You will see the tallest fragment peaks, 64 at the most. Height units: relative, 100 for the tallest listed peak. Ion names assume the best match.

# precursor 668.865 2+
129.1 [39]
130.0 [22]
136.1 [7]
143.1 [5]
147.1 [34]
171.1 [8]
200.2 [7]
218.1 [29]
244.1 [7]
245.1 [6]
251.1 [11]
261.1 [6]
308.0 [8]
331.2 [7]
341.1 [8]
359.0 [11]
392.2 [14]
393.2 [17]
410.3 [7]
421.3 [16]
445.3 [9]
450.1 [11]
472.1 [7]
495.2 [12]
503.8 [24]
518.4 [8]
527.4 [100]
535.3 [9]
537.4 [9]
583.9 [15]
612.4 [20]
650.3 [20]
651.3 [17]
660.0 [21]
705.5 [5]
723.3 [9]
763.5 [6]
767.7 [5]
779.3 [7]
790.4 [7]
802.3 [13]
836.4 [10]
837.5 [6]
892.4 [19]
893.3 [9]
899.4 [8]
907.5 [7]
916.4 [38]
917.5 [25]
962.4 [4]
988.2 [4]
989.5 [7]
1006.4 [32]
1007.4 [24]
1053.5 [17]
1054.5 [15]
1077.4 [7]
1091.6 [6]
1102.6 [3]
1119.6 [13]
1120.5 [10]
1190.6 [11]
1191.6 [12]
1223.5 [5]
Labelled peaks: y1-H2O (129.1) | a2 (143.1) | y1 (147.1) | b2 (171.1) | y2-H2O (200.2) | y2 (218.1) | y3 (331.2) | b4 (421.3) | y4 (445.3) | b9^2 (503.8) | y9-H2O^2 or b5-NH3 (518.4) | y9^2 (527.4) | b5 (535.3) | y10^2 (583.9) | y11^2 (612.4) | b6 (650.3) | prec-H2O^2 (660.0) | b7 (763.5) | y7 (802.3) | b8 (892.4) | b8 isotope (893.3) | y8-NH3 (899.4) | y8 (916.4) | y8 isotope (917.5) | b9-NH3 (989.5) | b9 (1006.4) | b9 isotope (1007.4) | y9 (1053.5) | a10 (1091.6) | b10-NH3 (1102.6) | b10 (1119.6) | b10 isotope (1120.5) | b11 (1190.6) | y11 (1223.5)
Peptide matches: {"IGIHNDLENLAK": "99%"}
Modified residues: none
Intensity explained: 69%
Cleavages seen: 11 of 11
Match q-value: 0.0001

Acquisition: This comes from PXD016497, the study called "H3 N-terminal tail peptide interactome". The sample was obtained from Xenopus laevis. Conditions of this sample: material: egg extract; extract: biotinylated H3.3 N-terminal tail peptide pull-down, streptavidin beads. Proteins were digested with trypsin. Spectra from Orbitrap Fusion, fragmentation method HCD. Fragment tolerance: 0.5 m/z.